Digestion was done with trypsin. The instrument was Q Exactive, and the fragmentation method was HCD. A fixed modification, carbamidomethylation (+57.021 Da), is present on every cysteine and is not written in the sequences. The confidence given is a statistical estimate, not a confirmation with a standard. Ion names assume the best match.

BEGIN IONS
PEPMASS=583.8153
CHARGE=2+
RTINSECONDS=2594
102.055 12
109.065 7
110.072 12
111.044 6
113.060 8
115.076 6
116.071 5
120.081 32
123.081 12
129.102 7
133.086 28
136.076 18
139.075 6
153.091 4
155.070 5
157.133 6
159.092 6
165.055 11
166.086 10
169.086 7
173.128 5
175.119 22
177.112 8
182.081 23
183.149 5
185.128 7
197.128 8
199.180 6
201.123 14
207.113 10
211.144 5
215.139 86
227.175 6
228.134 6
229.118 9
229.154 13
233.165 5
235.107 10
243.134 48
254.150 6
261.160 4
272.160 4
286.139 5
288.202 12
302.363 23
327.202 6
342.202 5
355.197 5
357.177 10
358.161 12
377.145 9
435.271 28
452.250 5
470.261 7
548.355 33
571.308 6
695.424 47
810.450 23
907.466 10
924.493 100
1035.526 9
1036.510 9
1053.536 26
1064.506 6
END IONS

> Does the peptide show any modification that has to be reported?
The answer is no.

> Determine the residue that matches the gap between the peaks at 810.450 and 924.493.
The observed gap, 114.043, agrees with the residue mass of asparagine (N), 114.043.

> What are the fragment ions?
y1 +R 175.119, y2 +L 288.202, y3 +F 435.271, y4 +L 548.355, y5 +F 695.424, y6 +D 810.450, y7 +N 924.493, y8 +E 1053.536, b2 +LE 243.134, b3 +N 357.177, y7-NH3 907.466, y8-H2O 1035.526, y8-NH3 1036.510, a2 215.139, int. FL-CO 233.165, int. FL 261.160, int. NDF 377.145, immonium E 102.055, immonium F 120.081

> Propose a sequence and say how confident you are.
LENDFLFLR, probability 99%